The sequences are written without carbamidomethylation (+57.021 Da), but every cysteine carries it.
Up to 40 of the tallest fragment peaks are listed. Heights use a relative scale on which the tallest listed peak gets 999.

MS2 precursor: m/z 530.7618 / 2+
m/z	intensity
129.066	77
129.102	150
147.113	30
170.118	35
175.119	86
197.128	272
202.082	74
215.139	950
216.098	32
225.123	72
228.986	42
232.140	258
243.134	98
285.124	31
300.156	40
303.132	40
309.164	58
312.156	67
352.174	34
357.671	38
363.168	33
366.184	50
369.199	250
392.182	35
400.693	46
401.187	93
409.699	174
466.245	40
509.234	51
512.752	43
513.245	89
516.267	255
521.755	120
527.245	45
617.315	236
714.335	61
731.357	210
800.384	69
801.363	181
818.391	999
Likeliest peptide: EISNTFHGR
Confidence in the match: 99%
Close rivals: none in contention
Modifications: none; Chemical formula: C45H69N15O15; Theoretical neutral mass: 1059.5098 Da; Mass error: -0.7 ppm; Intensity explained: 85%; Neutral mass: 1059.509 Da; Order not fixed by the main ion series: none
Peak annotations: 175.119 is y1, 202.082 is int SN, 215.139 is a2, 216.098 is int NT, 225.123 is b2-H2O, 232.140 is y2, 243.134 is b2, 300.156 is y5-H2O^2+, 303.132 is int SNT, 309.164 is y5^2+, 312.156 is b3-H2O, 352.174 is y3-NH3, 357.671 is y6-NH3^2+, 363.168 is int NTF, 366.184 is y6^2+, 369.199 is y3, 400.693 is y7-H2O^2+, 401.187 is y7-NH3^2+, 409.699 is y7^2+, 466.245 is y8^2+, 516.267 is y4, 521.755 is precursor-H2O^2+, 527.245 is b5-H2O, 617.315 is y5, 714.335 is y6-NH3, 731.357 is y6, 800.384 is y7-H2O, 801.363 is y7-NH3, 818.391 is y7

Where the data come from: Recorded for this sample: organism: Metallosphaera javensis and Candidatus Micrarchaeota ARM-1; material: whole cells; treatment: co-culture with symbiont ARM-1. Digestion was done with trypsin. Fragmentation: HCD; instrument: Orbitrap Exploris 480.